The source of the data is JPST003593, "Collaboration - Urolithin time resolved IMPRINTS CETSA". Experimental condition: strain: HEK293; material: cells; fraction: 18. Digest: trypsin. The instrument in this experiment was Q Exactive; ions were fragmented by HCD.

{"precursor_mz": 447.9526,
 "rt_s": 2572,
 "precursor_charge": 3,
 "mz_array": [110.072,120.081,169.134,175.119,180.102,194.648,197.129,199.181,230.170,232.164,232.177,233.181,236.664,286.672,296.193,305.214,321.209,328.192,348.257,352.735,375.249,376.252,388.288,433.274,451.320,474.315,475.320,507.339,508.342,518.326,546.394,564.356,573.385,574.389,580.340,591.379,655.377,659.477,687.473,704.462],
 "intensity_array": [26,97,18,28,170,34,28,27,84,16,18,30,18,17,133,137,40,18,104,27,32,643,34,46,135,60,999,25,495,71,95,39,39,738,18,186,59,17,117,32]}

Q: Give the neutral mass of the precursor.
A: First m/z − 1.00728, then × 3: 1340.836 Da.

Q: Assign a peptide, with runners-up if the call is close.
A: (+304.21)-AVVLM(+15.99)GK(+304.21) (prob. 0.99)

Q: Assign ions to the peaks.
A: 296.193 is y3-CH4SO²⁺, 305.214 is whole tag, 328.192 is y3²⁺, 348.257 is a1, 376.252 is b1, 451.320 is y1, 475.320 is b2, 508.342 is y2, 546.394 is a3, 574.389 is b3, 591.379 is y3-CH4SO, 655.377 is y3, 659.477 is a4, 687.473 is b4, 704.462 is y4-CH4SO